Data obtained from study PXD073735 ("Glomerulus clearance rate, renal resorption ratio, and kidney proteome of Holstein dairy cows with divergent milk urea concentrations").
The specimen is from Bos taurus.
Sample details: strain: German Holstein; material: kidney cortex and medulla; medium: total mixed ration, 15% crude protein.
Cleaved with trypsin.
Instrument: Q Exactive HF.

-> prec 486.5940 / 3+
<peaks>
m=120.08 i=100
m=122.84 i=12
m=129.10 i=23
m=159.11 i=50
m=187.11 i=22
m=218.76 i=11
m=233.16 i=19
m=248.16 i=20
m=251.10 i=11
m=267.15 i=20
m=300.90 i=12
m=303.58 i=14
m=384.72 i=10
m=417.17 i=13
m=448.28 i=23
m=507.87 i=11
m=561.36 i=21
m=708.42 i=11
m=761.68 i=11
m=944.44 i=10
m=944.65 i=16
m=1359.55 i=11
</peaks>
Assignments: 248.16 [y2], 448.28 [y4], 561.36 [y5], 708.42 [y6], 187.11 [b2], 129.10 [y1-18], 159.11 [a2], 417.17 [int. FGPD], 120.08 [imm F]
Ranking:
  SVFFGPDFITVTK	fairly high
Error: -0.0 ppm | Cleavages seen: 5 of 12 | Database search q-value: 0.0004 | Organism: Bos taurus | Precursor neutral mass: 1456.760 Da | Order not shown by the fragments: S1-V2, F3-D7, T10-V11, T12-K13